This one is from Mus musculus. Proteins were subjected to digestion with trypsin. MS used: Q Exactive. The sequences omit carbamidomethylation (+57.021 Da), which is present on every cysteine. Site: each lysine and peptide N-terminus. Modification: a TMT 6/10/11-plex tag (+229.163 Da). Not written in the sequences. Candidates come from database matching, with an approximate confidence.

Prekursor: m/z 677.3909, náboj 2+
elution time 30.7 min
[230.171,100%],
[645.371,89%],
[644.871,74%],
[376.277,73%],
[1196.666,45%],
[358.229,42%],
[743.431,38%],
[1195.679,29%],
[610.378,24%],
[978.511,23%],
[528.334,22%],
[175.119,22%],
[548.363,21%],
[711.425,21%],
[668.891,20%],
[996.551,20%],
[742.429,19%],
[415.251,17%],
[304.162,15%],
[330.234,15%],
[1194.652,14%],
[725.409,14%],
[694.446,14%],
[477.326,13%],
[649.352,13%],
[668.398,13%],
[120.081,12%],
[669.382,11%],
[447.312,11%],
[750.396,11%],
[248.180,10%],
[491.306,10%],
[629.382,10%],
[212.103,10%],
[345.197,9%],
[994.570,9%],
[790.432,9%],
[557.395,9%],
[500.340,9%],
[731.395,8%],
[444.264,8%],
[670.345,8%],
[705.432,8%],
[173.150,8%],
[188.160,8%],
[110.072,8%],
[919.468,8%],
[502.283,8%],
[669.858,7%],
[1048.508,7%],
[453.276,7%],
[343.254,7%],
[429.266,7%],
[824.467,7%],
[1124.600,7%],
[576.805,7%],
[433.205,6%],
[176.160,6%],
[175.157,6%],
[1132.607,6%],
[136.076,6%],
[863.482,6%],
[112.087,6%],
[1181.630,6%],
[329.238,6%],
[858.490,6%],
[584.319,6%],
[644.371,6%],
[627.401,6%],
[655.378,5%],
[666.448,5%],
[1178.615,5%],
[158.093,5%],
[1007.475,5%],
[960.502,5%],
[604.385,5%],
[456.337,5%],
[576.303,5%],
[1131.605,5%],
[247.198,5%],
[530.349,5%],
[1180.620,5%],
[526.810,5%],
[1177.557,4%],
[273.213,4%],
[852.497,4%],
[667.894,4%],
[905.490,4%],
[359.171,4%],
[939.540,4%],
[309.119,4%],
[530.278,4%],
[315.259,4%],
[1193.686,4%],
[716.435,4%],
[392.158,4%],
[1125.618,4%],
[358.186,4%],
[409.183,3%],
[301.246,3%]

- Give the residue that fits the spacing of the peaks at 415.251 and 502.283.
  The observed gap, 87.032, agrees with the residue mass of serine (S), 87.032.

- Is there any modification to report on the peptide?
  None to report.

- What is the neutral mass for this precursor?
  The value is 1352.767 Da, the product of (m/z − 1.00728) and 2.

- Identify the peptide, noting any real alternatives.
  QGSFTIDK (high, 99%)

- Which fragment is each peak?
  immonium F: 120.081
cleaved tag: 230.171
a1: 330.234
b1: 358.229
y1: 376.277
b2: 415.251
y2: 491.306
b3: 502.283
y3: 604.385
b4: 649.352
parent-H2O++: 668.398
parent-NH3++: 668.891
y4: 705.432
b5: 750.396
y5: 852.497
b6: 863.482
y6: 939.540
b7-H2O: 960.502
b7: 978.511
y7: 996.551

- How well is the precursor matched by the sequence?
  The theoretical m/z is 677.3926, which gives an error of -2.4 ppm.

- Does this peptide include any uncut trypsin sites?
  Missed cleavages: none.

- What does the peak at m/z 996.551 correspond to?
  The identity of the m/z 996.551 peak is y7: the last 7 residues (GSFTIDK), charge 1+.